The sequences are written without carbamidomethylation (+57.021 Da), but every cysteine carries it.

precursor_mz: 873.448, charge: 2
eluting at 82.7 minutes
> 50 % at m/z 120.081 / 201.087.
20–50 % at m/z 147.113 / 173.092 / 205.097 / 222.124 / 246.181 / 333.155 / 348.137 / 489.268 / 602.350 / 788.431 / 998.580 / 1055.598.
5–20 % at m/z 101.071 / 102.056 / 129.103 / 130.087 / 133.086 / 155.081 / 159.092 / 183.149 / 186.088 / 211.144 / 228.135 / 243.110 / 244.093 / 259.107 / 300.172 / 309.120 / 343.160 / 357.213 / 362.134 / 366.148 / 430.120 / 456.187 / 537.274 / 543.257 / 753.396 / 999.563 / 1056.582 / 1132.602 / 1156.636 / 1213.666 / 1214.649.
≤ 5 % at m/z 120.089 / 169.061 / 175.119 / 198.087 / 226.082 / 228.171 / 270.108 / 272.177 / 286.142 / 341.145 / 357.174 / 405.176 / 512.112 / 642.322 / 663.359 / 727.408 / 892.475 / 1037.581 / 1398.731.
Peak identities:
mz,ion
147.113,y1 +K
246.181,y2 +V
489.268,y4 +NE
602.350,y5 +L
788.431,y6 +W
1055.598,y9 +GPI
1156.636,y10 +T
1213.666,y11 +G
1398.731,y13 +GQ
201.087,b2 +AE
405.176,b4 +FG
129.103,y1-H2O
130.087,y1-NH3
228.171,y2-H2O
357.213,y3-H2O
1037.581,y9-H2O
173.092,a2
155.081,internal-GP
183.149,internal-PI-CO
186.088,internal-GQ
205.097,internal-FG
211.144,internal-PI
226.082,internal-NE-H2O
228.135,internal-LN
243.110,internal-GQG
244.093,internal-NE
272.177,internal-IW-CO
300.172,internal-IW
333.155,internal-FGQ
343.160,internal-NEV
543.257,internal-WLNE
753.396,internal-PIWLNE
101.071,Imm-Q
102.056,Imm-E
120.081,Imm-F
159.092,Imm-W
Proposed sequence: AEFGQGTGPIWLNEVK - almost certain, 99%
Modifications: none | Monoisotopic mass: 1744.8784 Da | Share of listed intensity explained: 73% | Organism: Homo sapiens | Measured neutral mass: 1744.881 Da | Order taken from the database: A1-E2, G8-I10, N13-E14

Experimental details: The material is from Homo sapiens. The sample: material: primary macrophages; treatment: uninfected; time: 6 h; extract: phosphopeptide enrichment (iron affinity); method: Q Exactive positive DDA top10 HCD, 110 min gradient. Fragmentation by HCD.